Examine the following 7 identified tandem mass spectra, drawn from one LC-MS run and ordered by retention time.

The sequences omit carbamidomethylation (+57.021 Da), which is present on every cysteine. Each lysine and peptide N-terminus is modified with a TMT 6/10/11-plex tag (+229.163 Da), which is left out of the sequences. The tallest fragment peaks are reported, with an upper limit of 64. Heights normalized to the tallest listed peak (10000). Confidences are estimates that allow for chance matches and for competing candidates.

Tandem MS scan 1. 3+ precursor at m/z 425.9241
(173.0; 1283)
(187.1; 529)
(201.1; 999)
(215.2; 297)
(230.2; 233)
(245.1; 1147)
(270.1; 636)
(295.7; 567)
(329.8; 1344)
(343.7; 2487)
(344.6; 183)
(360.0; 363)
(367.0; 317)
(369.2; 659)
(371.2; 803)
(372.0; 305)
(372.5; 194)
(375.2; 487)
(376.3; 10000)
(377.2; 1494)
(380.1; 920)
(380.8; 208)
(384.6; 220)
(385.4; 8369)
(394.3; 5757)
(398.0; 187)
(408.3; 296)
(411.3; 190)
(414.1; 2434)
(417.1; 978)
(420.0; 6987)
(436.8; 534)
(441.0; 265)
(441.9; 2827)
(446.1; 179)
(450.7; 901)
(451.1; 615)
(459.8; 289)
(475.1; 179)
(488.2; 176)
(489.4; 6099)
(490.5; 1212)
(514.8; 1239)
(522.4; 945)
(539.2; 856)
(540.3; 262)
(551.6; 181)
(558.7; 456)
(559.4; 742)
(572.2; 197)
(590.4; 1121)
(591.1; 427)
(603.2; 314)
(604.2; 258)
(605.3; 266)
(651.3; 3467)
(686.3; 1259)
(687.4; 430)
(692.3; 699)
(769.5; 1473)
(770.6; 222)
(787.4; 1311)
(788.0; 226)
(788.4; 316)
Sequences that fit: {"HGDFTIK": "secure"}
Chemical formula: C53[13C]8H96N12[15N]2O15 | Calculated mass: 1274.7389 Da | Cleavages seen: 4 of 6 | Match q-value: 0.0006 | Order not fixed by the main ion series: H1-D3
Identified fragments: 376.3 -> y1, 385.4 -> b5-H2O++, 420.0 -> parent-H2O+++, 489.4 -> y2, 394.3 -> b5++, 441.9 -> b6-H2O++, 343.7 -> b4++, 377.2 -> y1 isotope, 787.4 -> b5, 686.3 -> b4, 490.5 -> y2 isotope, 245.1 -> y2++, 590.4 -> y3, 450.7 -> b6++, 539.2 -> b3, 369.2 -> y4++, 270.1 -> b3++, 295.7 -> y3++, 687.4 -> b4 isotope, 540.3 -> b3 isotope

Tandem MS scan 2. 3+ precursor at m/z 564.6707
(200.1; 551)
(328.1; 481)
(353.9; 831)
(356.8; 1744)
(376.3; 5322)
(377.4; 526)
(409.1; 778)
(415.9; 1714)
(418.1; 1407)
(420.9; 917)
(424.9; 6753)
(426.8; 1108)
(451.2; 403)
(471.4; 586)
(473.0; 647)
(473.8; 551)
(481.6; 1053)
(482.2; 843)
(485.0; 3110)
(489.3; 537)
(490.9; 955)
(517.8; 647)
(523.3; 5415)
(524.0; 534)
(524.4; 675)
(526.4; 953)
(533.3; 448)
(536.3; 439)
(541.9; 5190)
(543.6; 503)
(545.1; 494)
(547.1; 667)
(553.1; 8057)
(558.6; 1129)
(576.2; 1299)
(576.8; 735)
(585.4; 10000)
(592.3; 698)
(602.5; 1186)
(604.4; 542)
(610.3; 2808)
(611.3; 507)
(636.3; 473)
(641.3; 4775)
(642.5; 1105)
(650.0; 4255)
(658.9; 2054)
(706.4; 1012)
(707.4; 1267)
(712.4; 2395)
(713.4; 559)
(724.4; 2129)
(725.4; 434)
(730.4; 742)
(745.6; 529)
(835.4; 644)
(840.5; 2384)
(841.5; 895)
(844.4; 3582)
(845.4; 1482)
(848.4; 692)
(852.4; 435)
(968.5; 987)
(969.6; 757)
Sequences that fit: {"LQGIAQQNSFK": "secure"}
Chemical formula: C70[13C]8H128N18[15N]2O21 | Calculated mass: 1690.9772 Da | Cleavages seen: 8 of 10 | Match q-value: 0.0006 | Order not fixed by the main ion series: L1-Q2, G3-I4
Identified fragments: 585.4 -> b9++, 523.3 -> y2, 376.3 -> y1, 541.9 -> b8++, 641.3 -> b4, 650.0 -> b10-H2O++, 485.0 -> b7++, 610.3 -> y3, 712.4 -> b5, 840.5 -> b6, 724.4 -> y4, 658.9 -> b10++, 356.8 -> b5++, 576.2 -> b9-H2O++, 707.4 -> y4-NH3, 602.5 -> y9-H2O++, 558.6 -> parent-H2O+++, 426.8 -> y5++, 642.5 -> b4 isotope, 706.4 -> y4-H2O, 968.5 -> b7, 490.9 -> y6++, 526.4 -> y7++, 420.9 -> b6++, 841.5 -> b6 isotope, 969.6 -> b7 isotope, 592.3 -> y3-H2O, 835.4 -> y5-NH3, 471.4 -> b2, 713.4 -> b5 isotope, 377.4 -> y1 isotope, 852.4 -> y5, 725.4 -> y4 isotope

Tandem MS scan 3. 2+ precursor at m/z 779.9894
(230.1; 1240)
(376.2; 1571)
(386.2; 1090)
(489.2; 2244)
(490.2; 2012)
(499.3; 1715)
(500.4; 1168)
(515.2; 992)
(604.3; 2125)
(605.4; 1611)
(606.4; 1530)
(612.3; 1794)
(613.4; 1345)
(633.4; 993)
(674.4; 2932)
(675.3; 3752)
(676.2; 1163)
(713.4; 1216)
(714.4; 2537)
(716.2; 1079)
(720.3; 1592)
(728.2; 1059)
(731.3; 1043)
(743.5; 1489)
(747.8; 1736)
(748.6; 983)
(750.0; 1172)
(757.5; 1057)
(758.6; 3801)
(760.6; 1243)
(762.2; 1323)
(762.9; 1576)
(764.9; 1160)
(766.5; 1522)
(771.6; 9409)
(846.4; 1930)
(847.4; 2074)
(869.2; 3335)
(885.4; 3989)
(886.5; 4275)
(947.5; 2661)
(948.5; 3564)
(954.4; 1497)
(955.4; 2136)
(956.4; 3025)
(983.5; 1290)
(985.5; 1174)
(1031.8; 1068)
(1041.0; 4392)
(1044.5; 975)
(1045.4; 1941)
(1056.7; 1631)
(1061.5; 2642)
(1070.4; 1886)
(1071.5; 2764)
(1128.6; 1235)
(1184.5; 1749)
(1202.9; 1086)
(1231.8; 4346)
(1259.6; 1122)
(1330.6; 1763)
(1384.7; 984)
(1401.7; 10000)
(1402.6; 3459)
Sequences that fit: {"VGLLTGDVAQK": "probable"}
Chemical formula: C64[13C]8H125N15[15N]2O20 | Calculated mass: 1557.9496 Da | Cleavages seen: 6 of 10 | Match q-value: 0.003 | Order not fixed by the main ion series: V1-G2, G6-D7, V8-Q10
Identified fragments: 885.4 -> b7, 674.4 -> y4, 947.5 -> y7, 846.4 -> y6, 612.3 -> b4, 499.3 -> b3, 376.2 -> y1, 713.4 -> b5, 386.2 -> b2

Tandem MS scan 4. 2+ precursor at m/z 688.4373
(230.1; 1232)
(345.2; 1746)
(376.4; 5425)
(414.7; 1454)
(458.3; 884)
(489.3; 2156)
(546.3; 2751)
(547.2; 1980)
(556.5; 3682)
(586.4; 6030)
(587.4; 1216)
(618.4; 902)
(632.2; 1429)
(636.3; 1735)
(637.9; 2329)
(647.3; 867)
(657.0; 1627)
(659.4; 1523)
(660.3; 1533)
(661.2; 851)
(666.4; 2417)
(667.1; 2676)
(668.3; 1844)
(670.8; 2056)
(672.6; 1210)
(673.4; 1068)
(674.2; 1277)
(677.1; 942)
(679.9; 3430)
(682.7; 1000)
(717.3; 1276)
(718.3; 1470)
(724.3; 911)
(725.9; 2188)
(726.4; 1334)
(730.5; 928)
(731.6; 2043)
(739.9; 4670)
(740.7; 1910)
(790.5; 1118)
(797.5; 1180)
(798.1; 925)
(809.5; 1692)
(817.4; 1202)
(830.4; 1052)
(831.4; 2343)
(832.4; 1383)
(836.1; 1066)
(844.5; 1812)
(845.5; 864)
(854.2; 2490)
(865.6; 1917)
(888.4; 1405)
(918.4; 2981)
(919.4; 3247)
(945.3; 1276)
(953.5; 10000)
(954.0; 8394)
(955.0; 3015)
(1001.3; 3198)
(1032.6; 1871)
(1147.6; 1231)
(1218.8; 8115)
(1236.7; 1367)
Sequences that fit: {"DISTALGLK": "probable"}
Chemical formula: C56[13C]8H112N12[15N]2O18 | Calculated mass: 1374.8488 Da | Cleavages seen: 8 of 8 | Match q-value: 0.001 | Order not fixed by the main ion series: none
Identified fragments: 376.4 -> y1, 918.4 -> y7, 546.3 -> y3, 831.4 -> y6, 489.3 -> y2, 345.2 -> b1, 659.4 -> y4, 832.4 -> y6 isotope, 717.3 -> b5, 830.4 -> b6, 730.5 -> y5, 458.3 -> b2

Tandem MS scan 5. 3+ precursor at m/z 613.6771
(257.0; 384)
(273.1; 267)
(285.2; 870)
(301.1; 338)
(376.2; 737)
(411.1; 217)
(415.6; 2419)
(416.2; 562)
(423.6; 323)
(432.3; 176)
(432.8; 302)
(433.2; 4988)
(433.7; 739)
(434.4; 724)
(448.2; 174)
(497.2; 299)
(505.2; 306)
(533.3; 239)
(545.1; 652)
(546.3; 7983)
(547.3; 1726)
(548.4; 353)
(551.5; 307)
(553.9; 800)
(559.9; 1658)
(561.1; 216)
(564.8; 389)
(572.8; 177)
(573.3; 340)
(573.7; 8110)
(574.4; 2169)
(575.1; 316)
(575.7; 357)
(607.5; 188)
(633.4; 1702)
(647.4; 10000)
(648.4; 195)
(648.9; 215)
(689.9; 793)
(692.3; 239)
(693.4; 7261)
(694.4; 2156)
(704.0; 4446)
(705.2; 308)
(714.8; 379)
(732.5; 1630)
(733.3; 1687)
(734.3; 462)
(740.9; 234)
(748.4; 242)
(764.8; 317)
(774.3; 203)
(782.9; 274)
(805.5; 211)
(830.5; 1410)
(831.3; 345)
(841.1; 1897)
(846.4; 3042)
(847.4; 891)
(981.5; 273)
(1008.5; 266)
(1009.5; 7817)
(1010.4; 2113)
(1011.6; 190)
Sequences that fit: {"DSTAELYHFIGK": "secure"}
Chemical formula: C79[13C]8H133N17[15N]2O24 | Calculated mass: 1837.9980 Da | Cleavages seen: 9 of 11 | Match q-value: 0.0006 | Order not fixed by the main ion series: D1-S2, A4-E5
Identified fragments: 647.4 -> b9++, 573.7 -> b8++, 546.3 -> y3, 1009.5 -> b7, 693.4 -> y4, 433.2 -> y2, 704.0 -> b10++, 846.4 -> b6, 694.4 -> y4 isotope, 1010.4 -> b7 isotope, 547.3 -> y3 isotope, 733.3 -> b5, 732.5 -> b11++, 830.5 -> y5, 847.4 -> b6 isotope, 553.9 -> y7++, 376.2 -> y1, 734.3 -> b5 isotope, 831.3 -> y5 isotope, 497.2 -> y6++, 533.3 -> b3, 432.3 -> b2

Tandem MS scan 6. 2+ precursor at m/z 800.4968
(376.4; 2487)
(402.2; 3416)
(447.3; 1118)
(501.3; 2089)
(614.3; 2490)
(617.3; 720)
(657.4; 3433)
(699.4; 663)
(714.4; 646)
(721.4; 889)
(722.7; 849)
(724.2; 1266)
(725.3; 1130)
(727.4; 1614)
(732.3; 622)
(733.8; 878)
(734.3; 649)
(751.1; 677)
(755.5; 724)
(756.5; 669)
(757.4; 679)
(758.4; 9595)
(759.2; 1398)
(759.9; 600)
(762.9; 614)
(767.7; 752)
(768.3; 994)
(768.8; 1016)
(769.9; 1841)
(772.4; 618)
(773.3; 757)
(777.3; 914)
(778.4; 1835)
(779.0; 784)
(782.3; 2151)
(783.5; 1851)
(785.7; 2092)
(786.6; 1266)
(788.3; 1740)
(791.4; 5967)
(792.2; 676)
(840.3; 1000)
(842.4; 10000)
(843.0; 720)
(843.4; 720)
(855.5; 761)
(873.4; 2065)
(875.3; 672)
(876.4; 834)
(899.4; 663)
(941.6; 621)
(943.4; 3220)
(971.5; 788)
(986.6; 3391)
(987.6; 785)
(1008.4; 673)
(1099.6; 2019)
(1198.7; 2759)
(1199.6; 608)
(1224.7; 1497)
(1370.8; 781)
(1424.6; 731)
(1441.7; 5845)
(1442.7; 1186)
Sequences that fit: {"GDVILDTPLAK": "secure"}
Chemical formula: C67[13C]8H128N14[15N]2O21 | Calculated mass: 1598.9649 Da | Cleavages seen: 8 of 10 | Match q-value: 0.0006 | Order not fixed by the main ion series: G1-D2, P8-L9
Identified fragments: 842.4 -> b6, 758.4 -> y5, 791.4 -> parent-H2O++, 657.4 -> y4, 402.2 -> b2, 986.6 -> y7, 943.4 -> b7, 1198.7 -> y9, 614.3 -> b4, 376.4 -> y1, 501.3 -> b3, 873.4 -> y6, 1099.6 -> y8, 727.4 -> b5, 1224.7 -> b10, 447.3 -> y2, 987.6 -> y7 isotope, 855.5 -> y6-H2O, 699.4 -> a5, 1199.6 -> y9 isotope

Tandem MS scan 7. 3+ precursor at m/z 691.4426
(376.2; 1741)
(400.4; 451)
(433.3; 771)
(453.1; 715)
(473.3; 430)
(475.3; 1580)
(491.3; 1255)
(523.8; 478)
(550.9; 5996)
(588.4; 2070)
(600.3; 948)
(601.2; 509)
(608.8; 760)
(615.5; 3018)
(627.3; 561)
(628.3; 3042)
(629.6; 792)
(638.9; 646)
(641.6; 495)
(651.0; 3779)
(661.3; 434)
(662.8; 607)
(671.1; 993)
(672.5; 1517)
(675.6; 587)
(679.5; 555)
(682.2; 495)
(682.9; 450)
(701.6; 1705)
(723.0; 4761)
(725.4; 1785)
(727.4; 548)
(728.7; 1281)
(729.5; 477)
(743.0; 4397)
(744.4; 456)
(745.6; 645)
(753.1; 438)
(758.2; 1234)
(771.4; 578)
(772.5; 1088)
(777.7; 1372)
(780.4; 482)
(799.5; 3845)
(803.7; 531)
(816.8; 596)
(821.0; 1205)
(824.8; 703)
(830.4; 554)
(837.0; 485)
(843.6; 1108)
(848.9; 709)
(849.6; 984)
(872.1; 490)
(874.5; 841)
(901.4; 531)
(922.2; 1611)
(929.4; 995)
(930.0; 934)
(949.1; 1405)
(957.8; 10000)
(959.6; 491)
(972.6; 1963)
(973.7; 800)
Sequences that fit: {"GLIDKDEAAILVK": "secure"}
Chemical formula: C86[13C]12H169N18[15N]3O26 | Calculated mass: 2071.2861 Da | Cleavages seen: 9 of 12 | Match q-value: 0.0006 | Order not fixed by the main ion series: G1-L2, K5-D6, A9-I10
Identified fragments: 550.9 -> b6++, 723.0 -> y9++, 743.0 -> b10++, 799.5 -> b11++, 651.0 -> b8++, 628.3 -> b4, 615.5 -> b7++, 588.4 -> y3, 972.6 -> y7, 376.2 -> y1, 475.3 -> y2, 843.6 -> y6, 772.5 -> y5, 973.7 -> y7 isotope, 837.0 -> y11++, 780.4 -> y10++

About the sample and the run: The sample was sourced from Escherichia coli. The study tests how a high-abundance recombinant protein (BSA) interferes with quantification of E. coli host cell proteins in TMT-multiplexed carrier-proteome experiments. It compares MS2 and MS3 (SPS with real-time search) acquisition methods and introduces an interference detection channel to flag co-isolation and co-fragmentation. Sample details: strain: DH5-alpha; material: cell lysate digest; medium: LB broth. Digestion of the proteins employed trypsin. Mass spectrometer Orbitrap Fusion, fragmentation CID. Fragment m/z values are accurate only to about 0.5.